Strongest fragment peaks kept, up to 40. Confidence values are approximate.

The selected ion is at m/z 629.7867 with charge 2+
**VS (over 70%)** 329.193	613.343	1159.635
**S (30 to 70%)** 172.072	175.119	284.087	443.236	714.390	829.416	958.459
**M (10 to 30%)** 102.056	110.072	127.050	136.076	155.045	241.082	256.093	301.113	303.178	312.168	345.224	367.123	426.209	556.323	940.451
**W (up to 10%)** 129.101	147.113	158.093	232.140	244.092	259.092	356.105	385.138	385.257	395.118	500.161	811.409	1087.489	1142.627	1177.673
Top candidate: GNEEDTGLNPGR
Confidence in the match: 99%
Modifications: none | Formula: C49H79N17O22 | Theoretical neutral mass: 1257.5586 Da | Explained intensity: 74% | Bonds covered: 10 of 11 | From protein: Receptor-type tyrosine-protein phosphatase zeta (Ptprz1, Q62656) | Protein positions: 436-447 | Species: Rattus norvegicus | Precursor neutral mass: 1257.559 Da
Fragment assignments: y1 175.119 | y2 232.140 | y3 329.193 | y4 443.236 | y5 556.323 | y6 613.343 | y7 714.390 | y8 829.416 | y9 958.459 | b2 172.072 | b3 301.113 | y1-NH3 158.093 | y3-NH3 312.168 | y4-NH3 426.209 | y8-H2O 811.409 | y9-H2O 940.451 | b2-NH3 155.045 | b3-NH3 284.087 | int EE-H2O 241.082 | int NE 244.092 | int EE 259.092 | immonium E 102.056

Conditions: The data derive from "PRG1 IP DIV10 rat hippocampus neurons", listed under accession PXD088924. The sample under study is from Rattus norvegicus. Conditions of this sample: material: primary hippocampal neurons, immunoprecipitate; time: 10 days in vitro. Protease: trypsin. What were the spectra measured on? Q Exactive HF-X. Where isotope peaks gave a fragment's charge, it was converted to its singly charged m/z.